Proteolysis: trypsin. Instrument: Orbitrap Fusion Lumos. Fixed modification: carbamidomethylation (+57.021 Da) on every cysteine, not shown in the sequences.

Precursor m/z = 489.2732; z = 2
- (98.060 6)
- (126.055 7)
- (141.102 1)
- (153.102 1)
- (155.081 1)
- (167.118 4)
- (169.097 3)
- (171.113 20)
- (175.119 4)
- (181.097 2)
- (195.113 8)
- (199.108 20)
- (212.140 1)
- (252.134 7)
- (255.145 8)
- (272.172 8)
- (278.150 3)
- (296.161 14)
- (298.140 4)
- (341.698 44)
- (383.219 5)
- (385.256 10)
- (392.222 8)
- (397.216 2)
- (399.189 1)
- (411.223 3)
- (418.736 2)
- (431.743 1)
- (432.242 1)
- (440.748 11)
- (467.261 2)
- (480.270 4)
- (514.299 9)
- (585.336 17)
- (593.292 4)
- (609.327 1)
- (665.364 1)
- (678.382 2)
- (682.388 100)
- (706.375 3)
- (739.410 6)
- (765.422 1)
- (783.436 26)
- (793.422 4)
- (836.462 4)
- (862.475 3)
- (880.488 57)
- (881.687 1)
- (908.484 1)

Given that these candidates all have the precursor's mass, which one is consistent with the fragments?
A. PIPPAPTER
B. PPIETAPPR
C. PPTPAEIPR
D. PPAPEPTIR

PPTPAEIPR, listed as C.

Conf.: 99%
Identified fragments:
141.102	internal PA-CO
167.118	a2
169.097	internal PA
171.113	internal PT-CO
175.119	y1
181.097	internal PT-H2O
195.113	b2
199.108	internal PT
255.145	y2-NH3
272.172	y2
278.150	b3-H2O
296.161	b3
298.140	internal PAE
341.698	y6++
383.219	y7-H2O++
385.256	y3
392.222	y7++
399.189	internal TPAE
411.223	internal PAEI
431.743	y8-H2O++
432.242	y8-H2O++ isotope
440.748	y8++
480.270	p-H2O++
514.299	y4
585.336	y5
593.292	b6
609.327	internal PTPAEI
665.364	y6-NH3
678.382	a7
682.388	y6
706.375	b7
765.422	y7-H2O
783.436	y7
862.475	y8-H2O
880.488	y8